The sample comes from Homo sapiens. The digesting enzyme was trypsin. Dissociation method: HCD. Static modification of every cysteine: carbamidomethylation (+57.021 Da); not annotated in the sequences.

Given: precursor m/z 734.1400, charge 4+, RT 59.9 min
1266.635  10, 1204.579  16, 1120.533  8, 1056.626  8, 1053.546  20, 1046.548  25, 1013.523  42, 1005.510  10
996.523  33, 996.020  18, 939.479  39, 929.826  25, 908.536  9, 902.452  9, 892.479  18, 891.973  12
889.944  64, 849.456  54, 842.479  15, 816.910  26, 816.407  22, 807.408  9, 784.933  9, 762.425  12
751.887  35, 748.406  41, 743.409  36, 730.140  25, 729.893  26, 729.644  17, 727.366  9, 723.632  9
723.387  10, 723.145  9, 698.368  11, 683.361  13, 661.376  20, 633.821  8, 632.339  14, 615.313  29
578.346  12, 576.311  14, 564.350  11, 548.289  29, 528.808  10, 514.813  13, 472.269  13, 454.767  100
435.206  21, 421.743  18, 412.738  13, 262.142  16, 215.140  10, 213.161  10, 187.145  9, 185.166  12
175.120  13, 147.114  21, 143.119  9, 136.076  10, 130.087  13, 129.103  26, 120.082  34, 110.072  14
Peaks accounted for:
y(7)²⁺ 454.767
y(14)²⁺ 889.944
b(17)²⁺ 1013.523
y(15)²⁺ 939.479
b(6) 743.409
y(12)²⁺ 751.887
F immonium 120.082
y(16)²⁺ 13C 996.523
b(5) 615.313
y(1)-H2O 129.103
y(13)²⁺ 13C 816.910
precursor-NH3⁴⁺ 729.893
precursor-NH3⁴⁺ 13C 730.140
y(17)²⁺ 1046.548
b(23)³⁺ 929.826
y(13)²⁺ 816.407
y(1) 147.114
b(15)²⁺ 13C 892.479
b(7)²⁺ 421.743
y(16)²⁺ 996.020
precursor-H2O⁴⁺ 729.644
y(2) 262.142
b(7) 842.479
H immonium 110.072
y(9)²⁺ 576.311
b(7)-H2O²⁺ 412.738
y(1)-NH3 130.087
y(11)²⁺ 683.361
b(8)²⁺ 472.269
int. LV-CO 185.166
b(10)²⁺ 578.346
b(15)²⁺ 891.973
b(9)²⁺ 528.808
y(10) 1266.635
Y immonium 136.076
int. TL 215.140
int. LV 213.161
y(13)-H2O²⁺ 807.408
b(13)²⁺ 784.933
y(7) 908.536
int. TL-CO 187.145
b(9) 1056.626
y(10)²⁺ 633.821
Candidate: TDREIKVTLVFEHVDQDLRTYLDK (99%)
PTMs: none
Elemental formula: C130H209N35O42
Cleavages seen: 14 of 23
Protein match: Cyclin-dependent kinase 4 (CDK4, P11802)
Taxon: Homo sapiens
Observed mass: 2932.531 Da
Residues whose order the peaks leave open: T1-I5, Q16-D17, L18-L22